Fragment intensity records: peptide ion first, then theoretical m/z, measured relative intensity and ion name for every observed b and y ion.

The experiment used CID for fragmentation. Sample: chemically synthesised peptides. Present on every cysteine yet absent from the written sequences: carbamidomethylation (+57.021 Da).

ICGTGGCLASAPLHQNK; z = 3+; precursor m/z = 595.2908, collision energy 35
195.111(0.4) (y3++); 261.156(1.9) (y2); 274.122(8.9) (b2); 320.182(0.7) (y5++)
331.143(1.5) (b3); 368.709(2.0) (y6++); 389.214(1.2) (y3); 404.227(1.6) (y7++)
432.191(1.2) (b4); 447.743(1.5) (y8++); 483.262(2.8) (y9++); 489.213(1.6) (b5)
526.273(1.7) (y4); 546.234(2.1) (b6); 639.357(0.5) (y5); 648.330(3.1) (y12++)
676.841(10.3) (y13++); 698.329(1.2) (b14++); 706.265(1.7) (b7); 727.364(6.0) (y14++)
736.410(9.5) (y6); 755.875(100.0) (y15++); 762.358(1.5) (b15++); 807.447(2.2) (y7)
819.349(2.5) (b8); 819.380(2.5) (b16++); 835.891(26.4) (y16++); 890.386(1.3) (b9)
894.479(3.3) (y8); 965.516(1.8) (y9); 977.418(0.4) (b10); 1048.455(0.6) (b11)
1078.600(0.2) (y10); 1238.631(0.1) (y11); 1295.652(0.4) (y12)

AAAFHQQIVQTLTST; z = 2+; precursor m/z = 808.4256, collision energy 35
308.145(4.3) (y3); 361.187(0.3) (b4); 421.229(2.6) (y4); 434.227(0.4) (b8++)
483.761(0.8) (b9++); 498.246(1.8) (b5); 522.277(8.1) (y5); 547.791(2.7) (b10++)
598.315(21.4) (b11++); 626.305(3.8) (b6); 628.336(0.3) (y11++); 650.336(20.0) (y6)
654.857(28.6) (b12++); 701.870(2.0) (y12++); 705.380(100.0) (b13++); 737.388(2.9) (y13++)
748.896(11.3) (b14++); 749.404(22.6) (y7); 754.363(6.3) (b7); 772.907(1.8) (y14++)
862.488(1.7) (y8); 867.447(31.0) (b8); 966.516(49.5) (b9); 990.547(0.7) (y9)
1094.574(35.6) (b10); 1118.605(1.0) (y10); 1195.622(12.8) (b11); 1255.664(0.8) (y11)
1308.706(24.5) (b12); 1402.733(0.2) (y12); 1409.754(4.0) (b13); 1473.770(0.1) (y13)
1496.786(0.1) (b14)

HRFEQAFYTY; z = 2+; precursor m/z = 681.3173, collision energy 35
283.129(16.0) (y2); 294.167(3.5) (b2); 349.672(0.8) (b5++); 385.191(4.6) (b6++)
441.236(1.4) (b3); 446.192(9.4) (y3); 458.725(21.6) (b7++); 540.257(68.9) (b8++)
570.278(6.1) (b4); 590.780(100.0) (b9++); 593.261(3.2) (y4); 612.788(0.3) (y9++)
664.298(7.7) (y5); 698.337(8.3) (b5); 769.374(14.8) (b6); 792.356(2.2) (y6)
916.442(40.0) (b7); 921.399(0.7) (y7); 1068.467(1.7) (y8); 1079.506(30.5) (b8)
1180.553(1.7) (b9); 1224.568(0.7) (y9)

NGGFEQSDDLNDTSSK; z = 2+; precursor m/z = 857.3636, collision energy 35
321.177(10.1) (y3); 376.162(7.9) (b4); 422.225(16.3) (y4); 440.206(0.2) (y8++)
505.204(8.7) (b5); 537.251(17.3) (y5); 541.236(0.2) (y10++); 605.265(2.5) (y11++)
633.263(14.6) (b6); 651.294(35.7) (y6); 669.786(2.2) (y12++); 720.295(5.7) (b7)
743.321(9.3) (y13++); 764.378(19.7) (y7); 771.831(9.6) (y14++); 800.342(16.2) (y15++)
835.322(12.9) (b8); 879.405(28.9) (y8); 950.349(9.6) (b9); 994.432(38.3) (y9)
1063.433(13.8) (b10); 1081.464(100.0) (y10); 1177.476(7.6) (b11); 1209.523(42.3) (y11)
1292.503(15.4) (b12); 1338.566(43.6) (y12); 1393.550(8.3) (b13); 1480.582(3.6) (b14)
1485.634(6.8) (y13); 1542.655(1.6) (y14); 1567.614(1.4) (b15); 1599.677(0.2) (y15)

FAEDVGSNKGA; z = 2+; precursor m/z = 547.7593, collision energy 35
219.113(17.4) (b2); 267.138(0.4) (y6++); 275.171(5.1) (y3); 348.155(9.4) (b3)
374.185(1.5) (y8++); 389.214(4.3) (y4); 438.707(14.1) (y9++); 463.182(24.4) (b4)
474.725(10.6) (b9++); 476.246(15.2) (y5); 503.235(92.6) (b10++); 533.268(100.0) (y6)
562.251(30.1) (b5); 619.272(7.5) (b6); 632.336(20.7) (y7); 706.304(4.8) (b7)
747.363(14.1) (y8); 820.347(1.9) (b8); 876.406(38.6) (y9); 947.443(1.5) (y10)
948.442(16.5) (b9); 1005.464(1.2) (b10)

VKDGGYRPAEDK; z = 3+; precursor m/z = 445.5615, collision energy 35
147.113(2.8) (y1); 228.171(7.4) (b2); 229.124(3.3) (b5++); 262.140(10.5) (y2)
280.140(0.3) (y5++); 343.198(4.6) (b3); 358.190(0.6) (y6++); 400.219(1.3) (b4)
437.233(8.2) (b8++); 439.722(6.6) (y7++); 457.241(0.9) (b5); 468.233(1.4) (y8++)
496.743(23.9) (y9++); 537.272(22.0) (b10++); 554.257(100.0) (y10++); 559.272(1.9) (y5)
594.786(14.5) (b11++); 618.304(6.5) (y11++); 620.304(1.4) (b6); 776.405(0.2) (b7)
944.495(0.1) (b9); 992.480(0.5) (y9); 1107.506(0.1) (y10)